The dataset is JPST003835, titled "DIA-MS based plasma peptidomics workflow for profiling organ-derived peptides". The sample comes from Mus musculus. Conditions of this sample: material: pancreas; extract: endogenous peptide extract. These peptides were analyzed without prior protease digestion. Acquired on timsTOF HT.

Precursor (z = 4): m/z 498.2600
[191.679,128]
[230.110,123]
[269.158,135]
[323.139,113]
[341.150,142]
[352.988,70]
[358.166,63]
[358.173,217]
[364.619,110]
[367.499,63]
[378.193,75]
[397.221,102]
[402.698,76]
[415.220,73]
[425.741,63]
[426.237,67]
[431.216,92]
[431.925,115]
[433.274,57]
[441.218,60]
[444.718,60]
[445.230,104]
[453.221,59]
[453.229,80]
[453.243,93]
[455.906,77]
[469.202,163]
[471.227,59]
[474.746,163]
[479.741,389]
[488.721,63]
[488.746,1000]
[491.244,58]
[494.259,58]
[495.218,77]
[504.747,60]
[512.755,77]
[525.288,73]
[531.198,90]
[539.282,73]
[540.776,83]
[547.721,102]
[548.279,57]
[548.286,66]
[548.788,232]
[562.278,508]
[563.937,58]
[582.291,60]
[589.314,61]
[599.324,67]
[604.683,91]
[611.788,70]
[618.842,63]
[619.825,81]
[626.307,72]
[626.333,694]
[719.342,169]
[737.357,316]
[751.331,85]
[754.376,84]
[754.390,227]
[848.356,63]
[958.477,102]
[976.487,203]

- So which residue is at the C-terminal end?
  The residue is histidine (H).

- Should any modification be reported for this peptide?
  Nope.

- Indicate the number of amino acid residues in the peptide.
  Residues: 18.

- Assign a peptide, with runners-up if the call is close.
  PKPHSEAGTAFIQTQQLH
Match confidence: confident, 99%
Alternative assignments: none found

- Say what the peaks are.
  269.158 y2; 397.221 y3; 525.288 y4; 626.333 y5; 754.390 y6; 402.698 b8^2; 453.229 b9^2; 976.487 b10; 488.746 b10^2; 562.278 b11^2; 737.357 y6-NH3; 444.718 b9-NH3^2; 958.477 b10-H2O; 479.741 b10-H2O^2; 358.173 int. QTQ

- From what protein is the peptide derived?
  Pyruvate kinase PKM (Pkm, P52480), residues 2 to 19.